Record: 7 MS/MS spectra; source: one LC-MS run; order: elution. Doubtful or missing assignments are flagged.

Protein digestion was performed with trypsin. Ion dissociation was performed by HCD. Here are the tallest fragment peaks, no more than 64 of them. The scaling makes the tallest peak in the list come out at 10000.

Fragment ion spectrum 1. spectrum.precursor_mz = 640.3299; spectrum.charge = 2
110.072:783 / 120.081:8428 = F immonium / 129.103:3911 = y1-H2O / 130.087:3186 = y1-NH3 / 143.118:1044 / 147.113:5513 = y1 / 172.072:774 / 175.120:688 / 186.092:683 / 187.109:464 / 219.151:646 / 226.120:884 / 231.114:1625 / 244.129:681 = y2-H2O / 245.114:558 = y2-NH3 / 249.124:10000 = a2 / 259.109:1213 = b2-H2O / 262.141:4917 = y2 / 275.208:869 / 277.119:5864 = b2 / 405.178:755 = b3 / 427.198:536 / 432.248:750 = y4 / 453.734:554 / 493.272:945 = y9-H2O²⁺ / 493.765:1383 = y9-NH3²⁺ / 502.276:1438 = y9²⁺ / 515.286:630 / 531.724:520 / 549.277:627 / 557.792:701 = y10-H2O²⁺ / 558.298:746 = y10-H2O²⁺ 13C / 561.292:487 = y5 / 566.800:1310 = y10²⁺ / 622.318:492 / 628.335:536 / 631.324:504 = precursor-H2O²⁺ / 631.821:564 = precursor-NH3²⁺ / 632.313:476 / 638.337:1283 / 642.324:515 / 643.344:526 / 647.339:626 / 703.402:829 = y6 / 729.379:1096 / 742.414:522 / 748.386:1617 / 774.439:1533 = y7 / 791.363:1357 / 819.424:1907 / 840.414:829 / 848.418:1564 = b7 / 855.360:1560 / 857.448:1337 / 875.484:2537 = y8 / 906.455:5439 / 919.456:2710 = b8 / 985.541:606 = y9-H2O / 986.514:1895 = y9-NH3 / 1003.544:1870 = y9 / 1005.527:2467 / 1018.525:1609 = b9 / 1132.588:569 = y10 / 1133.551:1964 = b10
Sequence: FEQTAK[+14.0157]EAVDK - leaning, 80%; or FEQTAKE[+14.0157]AVDK - doubtful, 10%

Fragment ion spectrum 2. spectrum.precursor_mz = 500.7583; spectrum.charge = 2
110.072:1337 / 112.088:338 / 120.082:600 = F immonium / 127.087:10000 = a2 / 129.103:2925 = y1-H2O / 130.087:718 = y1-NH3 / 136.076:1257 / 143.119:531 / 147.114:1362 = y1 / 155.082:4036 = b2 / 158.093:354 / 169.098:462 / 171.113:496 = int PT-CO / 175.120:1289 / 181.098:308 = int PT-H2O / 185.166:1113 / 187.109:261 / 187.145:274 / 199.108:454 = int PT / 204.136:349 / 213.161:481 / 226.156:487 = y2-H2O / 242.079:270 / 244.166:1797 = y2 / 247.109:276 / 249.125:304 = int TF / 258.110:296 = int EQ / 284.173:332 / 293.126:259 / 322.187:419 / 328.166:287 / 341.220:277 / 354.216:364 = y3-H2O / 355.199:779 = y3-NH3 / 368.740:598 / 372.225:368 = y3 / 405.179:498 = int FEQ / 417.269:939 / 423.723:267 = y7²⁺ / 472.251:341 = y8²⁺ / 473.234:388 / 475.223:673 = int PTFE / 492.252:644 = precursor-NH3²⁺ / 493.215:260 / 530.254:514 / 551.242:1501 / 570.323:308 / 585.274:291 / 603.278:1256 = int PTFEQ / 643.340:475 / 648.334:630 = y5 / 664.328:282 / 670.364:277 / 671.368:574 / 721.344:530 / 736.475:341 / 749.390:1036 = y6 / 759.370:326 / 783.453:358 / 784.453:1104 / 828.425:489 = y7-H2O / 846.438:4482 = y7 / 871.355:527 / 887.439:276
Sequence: GPPTFEQPK - confident, 99%

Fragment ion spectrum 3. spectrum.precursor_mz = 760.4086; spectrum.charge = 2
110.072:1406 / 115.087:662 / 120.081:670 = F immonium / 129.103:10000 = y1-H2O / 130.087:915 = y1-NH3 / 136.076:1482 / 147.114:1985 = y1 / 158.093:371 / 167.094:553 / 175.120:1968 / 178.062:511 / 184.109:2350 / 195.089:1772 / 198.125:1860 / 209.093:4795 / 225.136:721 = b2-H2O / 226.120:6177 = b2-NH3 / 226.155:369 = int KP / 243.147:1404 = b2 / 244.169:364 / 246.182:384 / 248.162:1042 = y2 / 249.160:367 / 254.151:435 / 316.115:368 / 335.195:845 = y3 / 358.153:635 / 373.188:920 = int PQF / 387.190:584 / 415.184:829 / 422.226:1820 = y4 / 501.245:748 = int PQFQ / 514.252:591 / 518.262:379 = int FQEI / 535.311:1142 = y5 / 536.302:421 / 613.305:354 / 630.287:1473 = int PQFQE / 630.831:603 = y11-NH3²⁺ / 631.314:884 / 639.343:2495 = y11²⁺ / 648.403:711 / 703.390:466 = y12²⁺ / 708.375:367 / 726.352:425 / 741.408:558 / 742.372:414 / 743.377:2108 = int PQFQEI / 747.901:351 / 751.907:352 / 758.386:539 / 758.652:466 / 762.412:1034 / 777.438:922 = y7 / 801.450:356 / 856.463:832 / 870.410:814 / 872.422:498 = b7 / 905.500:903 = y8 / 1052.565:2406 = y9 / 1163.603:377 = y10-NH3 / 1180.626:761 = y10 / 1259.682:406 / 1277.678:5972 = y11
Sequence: NKPQFQEIISSTK - confident, 99%

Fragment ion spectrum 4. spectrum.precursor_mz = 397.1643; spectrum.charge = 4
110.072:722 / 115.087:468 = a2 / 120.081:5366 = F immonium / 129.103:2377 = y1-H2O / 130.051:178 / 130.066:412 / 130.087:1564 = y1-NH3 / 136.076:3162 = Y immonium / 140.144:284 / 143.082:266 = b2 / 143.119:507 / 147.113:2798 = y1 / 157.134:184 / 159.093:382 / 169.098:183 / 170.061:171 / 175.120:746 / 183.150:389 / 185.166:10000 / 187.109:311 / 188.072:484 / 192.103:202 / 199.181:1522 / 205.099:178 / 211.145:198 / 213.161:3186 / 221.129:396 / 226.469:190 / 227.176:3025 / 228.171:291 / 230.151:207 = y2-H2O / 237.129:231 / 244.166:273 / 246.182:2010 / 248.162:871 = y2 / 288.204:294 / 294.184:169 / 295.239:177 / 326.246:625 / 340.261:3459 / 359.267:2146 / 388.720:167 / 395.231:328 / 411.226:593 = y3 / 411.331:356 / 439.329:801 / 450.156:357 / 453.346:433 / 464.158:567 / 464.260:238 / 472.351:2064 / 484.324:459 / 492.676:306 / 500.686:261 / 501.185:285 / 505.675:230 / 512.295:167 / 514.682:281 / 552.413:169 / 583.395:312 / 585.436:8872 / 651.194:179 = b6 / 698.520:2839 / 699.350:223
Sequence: AAEDPEFETFYTK and a calcium ion in place of two protons (+37.947 Da), position not fixed by the fragments - tentative, 40%

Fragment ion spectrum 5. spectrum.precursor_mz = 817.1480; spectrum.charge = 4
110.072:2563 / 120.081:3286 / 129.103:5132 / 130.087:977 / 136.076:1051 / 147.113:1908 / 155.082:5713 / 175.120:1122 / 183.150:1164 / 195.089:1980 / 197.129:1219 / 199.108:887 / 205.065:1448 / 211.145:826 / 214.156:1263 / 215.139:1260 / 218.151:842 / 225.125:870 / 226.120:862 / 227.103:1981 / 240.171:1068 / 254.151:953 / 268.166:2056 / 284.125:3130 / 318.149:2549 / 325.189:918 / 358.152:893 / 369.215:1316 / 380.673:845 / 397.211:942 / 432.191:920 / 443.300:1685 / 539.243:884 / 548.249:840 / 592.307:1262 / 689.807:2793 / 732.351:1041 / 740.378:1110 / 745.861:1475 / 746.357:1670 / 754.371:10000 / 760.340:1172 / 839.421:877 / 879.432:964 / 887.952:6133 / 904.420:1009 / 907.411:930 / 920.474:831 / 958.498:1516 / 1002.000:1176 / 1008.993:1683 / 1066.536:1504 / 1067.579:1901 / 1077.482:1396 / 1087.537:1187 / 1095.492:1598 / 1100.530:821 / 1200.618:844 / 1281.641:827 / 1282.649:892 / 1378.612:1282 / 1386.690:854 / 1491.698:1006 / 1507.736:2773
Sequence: no peptide assigned

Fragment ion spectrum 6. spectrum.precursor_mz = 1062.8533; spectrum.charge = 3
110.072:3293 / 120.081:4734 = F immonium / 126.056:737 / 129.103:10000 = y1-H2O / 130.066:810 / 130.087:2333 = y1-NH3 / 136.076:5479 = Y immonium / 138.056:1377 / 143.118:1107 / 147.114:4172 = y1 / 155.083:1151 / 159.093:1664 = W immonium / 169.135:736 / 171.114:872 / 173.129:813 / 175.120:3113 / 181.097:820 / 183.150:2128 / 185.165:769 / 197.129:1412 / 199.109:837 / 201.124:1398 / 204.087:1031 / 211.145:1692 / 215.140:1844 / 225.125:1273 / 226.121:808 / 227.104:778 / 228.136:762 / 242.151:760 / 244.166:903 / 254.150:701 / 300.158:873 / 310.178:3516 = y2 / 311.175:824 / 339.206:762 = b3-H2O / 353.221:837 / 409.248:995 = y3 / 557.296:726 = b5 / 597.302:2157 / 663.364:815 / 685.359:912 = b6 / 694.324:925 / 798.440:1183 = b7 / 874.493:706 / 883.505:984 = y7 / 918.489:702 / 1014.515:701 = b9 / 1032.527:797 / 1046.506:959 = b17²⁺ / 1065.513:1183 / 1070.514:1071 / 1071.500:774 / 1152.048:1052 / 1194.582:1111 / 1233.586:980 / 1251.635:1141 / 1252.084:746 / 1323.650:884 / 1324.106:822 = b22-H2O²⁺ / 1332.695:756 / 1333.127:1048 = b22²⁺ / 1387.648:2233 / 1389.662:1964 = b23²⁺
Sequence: KLDEAQISEFVEN[+0.9840]NMWRPDYPTLVYK - doubtful, 35%; or KLDEAQISEFVENN[+0.9840]MWRPDYPTLVYK - doubtful, 30%; or KLDEAQISEFVENNMWRPDYPTLVYK selected as M+1 - doubtful, 20%

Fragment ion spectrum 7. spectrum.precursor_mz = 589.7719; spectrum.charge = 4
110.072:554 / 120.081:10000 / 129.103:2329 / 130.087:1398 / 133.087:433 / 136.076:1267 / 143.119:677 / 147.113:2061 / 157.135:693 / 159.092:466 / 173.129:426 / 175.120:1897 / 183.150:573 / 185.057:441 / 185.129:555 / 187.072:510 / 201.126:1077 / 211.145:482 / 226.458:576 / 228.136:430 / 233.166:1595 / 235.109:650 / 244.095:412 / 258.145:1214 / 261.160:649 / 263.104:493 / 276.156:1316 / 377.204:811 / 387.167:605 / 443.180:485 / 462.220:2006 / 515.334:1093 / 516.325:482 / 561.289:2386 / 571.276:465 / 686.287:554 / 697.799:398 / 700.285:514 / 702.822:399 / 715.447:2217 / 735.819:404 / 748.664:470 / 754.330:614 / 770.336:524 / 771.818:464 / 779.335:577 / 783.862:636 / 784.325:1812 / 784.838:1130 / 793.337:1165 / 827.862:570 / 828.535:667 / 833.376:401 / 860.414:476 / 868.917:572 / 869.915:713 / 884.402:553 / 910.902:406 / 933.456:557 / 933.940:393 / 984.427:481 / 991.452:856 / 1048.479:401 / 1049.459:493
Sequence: not identified